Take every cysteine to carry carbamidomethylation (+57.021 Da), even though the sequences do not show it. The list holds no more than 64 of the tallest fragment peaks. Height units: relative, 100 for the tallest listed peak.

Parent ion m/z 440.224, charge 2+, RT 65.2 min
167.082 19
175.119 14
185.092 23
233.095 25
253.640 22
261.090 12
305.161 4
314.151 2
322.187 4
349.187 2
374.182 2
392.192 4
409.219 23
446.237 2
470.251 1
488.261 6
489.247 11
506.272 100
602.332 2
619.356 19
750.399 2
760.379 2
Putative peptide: EMLPSFR
ID confidence: secure
Share of listed intensity explained: 96% | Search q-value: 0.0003 | Order not fixed by the main ion series: none
What each peak is:
167.082 19 int. PS-H2O
175.119 14 y1
185.092 23 int. PS
233.095 25 a2
253.640 22 y4²⁺
261.090 12 b2
305.161 4 y2-NH3
314.151 2 ?
322.187 4 y2
349.187 2 ?
374.182 2 ?
392.192 4 y3-NH3
409.219 23 y3
446.237 2 ?
470.251 1 ?
488.261 6 y4-H2O
489.247 11 y4-NH3
506.272 100 y4
602.332 2 y5-NH3
619.356 19 y5
750.399 2 y6
760.379 2 ?

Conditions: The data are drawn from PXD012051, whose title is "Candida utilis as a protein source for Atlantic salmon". In terms of species, the sample is from Salmo salar. Plasma diluted to 40 µg protein, in-solution trypsin digestion, ZipTip C18 cleanup; nanoLC on 50 cm Acclaim PepMap C18 coupled to Q Exactive, DDA top-10 HCD, label-free MS1 quantification with MaxQuant. Sample conditions: material: blood plasma. Proteolysis was carried out with trypsin. Instrument = Q Exactive.